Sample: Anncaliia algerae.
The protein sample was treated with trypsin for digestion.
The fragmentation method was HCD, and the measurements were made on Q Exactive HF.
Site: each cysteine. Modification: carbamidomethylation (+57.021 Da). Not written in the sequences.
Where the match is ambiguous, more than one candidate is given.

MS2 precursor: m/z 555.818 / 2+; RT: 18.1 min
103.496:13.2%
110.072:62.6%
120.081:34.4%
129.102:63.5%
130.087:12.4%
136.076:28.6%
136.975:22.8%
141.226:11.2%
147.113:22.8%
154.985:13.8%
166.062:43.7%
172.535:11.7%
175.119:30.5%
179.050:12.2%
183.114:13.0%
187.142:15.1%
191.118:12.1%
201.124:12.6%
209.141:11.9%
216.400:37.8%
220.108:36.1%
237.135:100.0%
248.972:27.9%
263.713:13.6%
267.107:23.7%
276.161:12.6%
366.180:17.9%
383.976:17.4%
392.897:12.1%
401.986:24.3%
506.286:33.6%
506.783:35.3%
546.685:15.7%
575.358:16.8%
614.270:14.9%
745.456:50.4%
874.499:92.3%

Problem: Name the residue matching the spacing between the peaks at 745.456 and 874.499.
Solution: Taking the difference yields 129.043, in agreement with glutamate (E), residue mass 129.043.

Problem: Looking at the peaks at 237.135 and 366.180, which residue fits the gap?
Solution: A difference of 129.045 is observed; it matches glutamate (E), residue mass 129.043.

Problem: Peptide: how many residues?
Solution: 10 amino acid residues.

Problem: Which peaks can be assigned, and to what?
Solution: 110.072 is immonium H, 175.119 is y1, 183.114 is internal-LS-18, 201.124 is internal-LS, 209.141 is a2, 237.135 is b2, 267.107 is internal-HE, 366.180 is b3, 506.286 is y9(2+), 506.783 is y9(2+) M+1, 575.358 is y5, 745.456 is y7, 874.499 is y8

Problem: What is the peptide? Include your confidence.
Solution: VHEGLSVLTR (confidence 0.99)

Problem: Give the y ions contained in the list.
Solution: y1, y5, y7, y8 and y9.

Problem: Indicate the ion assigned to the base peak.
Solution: The ion b2 accounts for m/z 237.135: the first 2 residues (VH), charge 1+.

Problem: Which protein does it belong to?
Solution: GHMP kinase N-terminal domain-containing protein (H312_03433, A0A059EWR6), residues 118 to 127.